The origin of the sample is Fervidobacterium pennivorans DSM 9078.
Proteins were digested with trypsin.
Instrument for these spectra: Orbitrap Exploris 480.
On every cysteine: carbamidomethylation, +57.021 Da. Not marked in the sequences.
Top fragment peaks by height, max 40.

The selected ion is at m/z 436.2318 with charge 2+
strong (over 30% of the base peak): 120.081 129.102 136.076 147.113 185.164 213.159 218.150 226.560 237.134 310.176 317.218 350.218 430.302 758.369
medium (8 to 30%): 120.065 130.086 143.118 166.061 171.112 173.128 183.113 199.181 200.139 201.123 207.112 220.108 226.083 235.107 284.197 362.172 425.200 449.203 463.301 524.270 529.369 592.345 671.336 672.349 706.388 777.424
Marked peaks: 120.081: imm(F), 129.102: y1-H2O+, 130.086: y1-NH3+, 136.076: imm(Y), 147.113: y1+, 173.128: a2+, 183.113: b2-H2O+, 201.123: b2+, 310.176: y2+, 362.172: int. FVD, 425.200: y3+, 449.203: int. SFVD, 524.270: y4+, 671.336: y5+, 758.369: y6+
Best hit: ISFVDYK
Confidence in the match: confident
Lower-ranked matches: none
Theoretical neutral mass: 870.4487 Da | Precursor mass error: +0.4 ppm | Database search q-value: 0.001 | Measured neutral mass: 870.449 Da | Stretches of unproven order: none
Probable second peptide in the scan: VHLIENAVLVAK (3+, m/z 435.93): 218.150: y2+, 237.134: b2+, 317.218: y3+, 350.218: b3+, 430.302: y4+, 463.301: b4+, 529.369: y5+, 592.345: b5+, 706.388: b6+, 777.424: b7+